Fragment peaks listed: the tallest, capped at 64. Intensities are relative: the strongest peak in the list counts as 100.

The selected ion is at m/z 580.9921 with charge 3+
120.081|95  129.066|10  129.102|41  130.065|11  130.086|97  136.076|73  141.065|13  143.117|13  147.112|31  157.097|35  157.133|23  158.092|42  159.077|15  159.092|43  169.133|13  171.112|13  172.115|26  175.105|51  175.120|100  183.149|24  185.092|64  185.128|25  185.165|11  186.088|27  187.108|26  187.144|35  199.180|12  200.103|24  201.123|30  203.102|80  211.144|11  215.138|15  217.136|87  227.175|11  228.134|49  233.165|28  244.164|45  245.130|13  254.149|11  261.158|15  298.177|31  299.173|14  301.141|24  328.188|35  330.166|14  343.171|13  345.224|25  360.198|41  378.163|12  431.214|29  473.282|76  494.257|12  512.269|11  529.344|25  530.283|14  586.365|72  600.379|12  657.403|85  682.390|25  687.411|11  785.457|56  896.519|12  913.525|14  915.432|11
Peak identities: 158.092: y1-NH3, 175.105: a2, 175.120: y1, 185.092: b2-H2O, 203.102: b2, 298.177: b3-H2O, 299.173: LNA internal, 328.188: LDV internal, 330.166: TLD internal, 343.171: y3-NH3, 360.198: y3, 431.214: b4, 473.282: y4, 512.269: b5-H2O, 530.283: b5, 586.365: y5, 657.403: y6, 785.457: y7, 913.525: y8
Hits: {"TTLDVLNAQQALLNAR": "99%"}
Modified residues: none | Chemical formula: C74H129N23O25 | Precursor mass error: +0.8 ppm | Bonds covered: 10 of 15 | Residues the ladder does not order: L3-D4, L6-A8, N14-A15

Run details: Urea lysis with sonication, reduction/alkylation, two-step trypsin digestion, high-pH reverse-phase fractionation pooled into four fractions; nanoLC (EASY-nLC 1000) C18 gradient, NSI, Q Exactive Plus data-dependent MS/MS (top 20). Experimental condition: organism: bioreactor microbial community (Methylocystis, Pseudoxanthomonas, Meiothermus); treatment: methane with selenate as electron acceptor. The proteins had been digested by trypsin. MS instrument: Q Exactive Plus | fragmentation: HCD.